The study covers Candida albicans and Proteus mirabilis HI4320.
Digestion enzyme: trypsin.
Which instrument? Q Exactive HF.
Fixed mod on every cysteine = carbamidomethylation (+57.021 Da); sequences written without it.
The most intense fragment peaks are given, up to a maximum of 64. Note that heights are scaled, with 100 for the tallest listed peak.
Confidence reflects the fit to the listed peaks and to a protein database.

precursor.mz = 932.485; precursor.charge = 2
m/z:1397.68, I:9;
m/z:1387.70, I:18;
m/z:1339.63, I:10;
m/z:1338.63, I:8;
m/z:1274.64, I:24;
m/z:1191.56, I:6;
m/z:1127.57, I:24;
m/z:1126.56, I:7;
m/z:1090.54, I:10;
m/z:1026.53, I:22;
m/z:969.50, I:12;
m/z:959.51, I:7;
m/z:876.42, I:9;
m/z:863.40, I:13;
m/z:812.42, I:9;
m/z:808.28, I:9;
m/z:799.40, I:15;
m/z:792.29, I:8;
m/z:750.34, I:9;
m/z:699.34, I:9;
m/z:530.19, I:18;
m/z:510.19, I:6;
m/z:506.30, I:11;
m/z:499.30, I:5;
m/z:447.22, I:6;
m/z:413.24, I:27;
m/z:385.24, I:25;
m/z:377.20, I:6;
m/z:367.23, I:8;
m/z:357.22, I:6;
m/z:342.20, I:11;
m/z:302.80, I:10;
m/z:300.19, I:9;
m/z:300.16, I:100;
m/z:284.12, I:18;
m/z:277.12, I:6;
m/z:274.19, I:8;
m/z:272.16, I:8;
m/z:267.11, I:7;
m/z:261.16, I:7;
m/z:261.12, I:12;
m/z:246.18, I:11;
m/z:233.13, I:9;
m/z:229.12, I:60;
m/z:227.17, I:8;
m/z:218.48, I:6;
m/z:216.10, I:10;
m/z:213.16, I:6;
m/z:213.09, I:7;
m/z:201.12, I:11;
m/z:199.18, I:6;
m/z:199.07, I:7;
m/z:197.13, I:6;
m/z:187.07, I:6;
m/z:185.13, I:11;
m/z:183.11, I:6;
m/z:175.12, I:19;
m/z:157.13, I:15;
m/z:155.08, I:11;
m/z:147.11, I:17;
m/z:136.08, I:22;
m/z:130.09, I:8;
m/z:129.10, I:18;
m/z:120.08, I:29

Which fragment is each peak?
300.16 (b3), 229.12 (b2), 120.08 (Imm-F), 413.24 (b4), 385.24 (a4), 1026.53 (y11-CH4SO), 175.12 (y1), 799.40 (y8-CH4SO), 863.40 (y8), 201.12 (a2), 1339.63 (y13 iso1), 216.10 (int(TGG)), 1090.54 (y11), 272.16 (a3), 274.19 (y2), 1338.63 (y13), 499.30 (y5-CH4SO)

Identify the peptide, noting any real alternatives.
LDAIIFTGGIGENAAM[+15.9949]VR
How sure: 99%

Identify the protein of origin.
Acetate kinase (ackA, B4EZD9, Proteus mirabilis), residues 325 to 342.

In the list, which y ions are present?
y1, y2, y8, y11 and y13.

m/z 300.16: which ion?
Peak m/z 300.16 -> b3: the first 3 residues (LDA), charge 1+.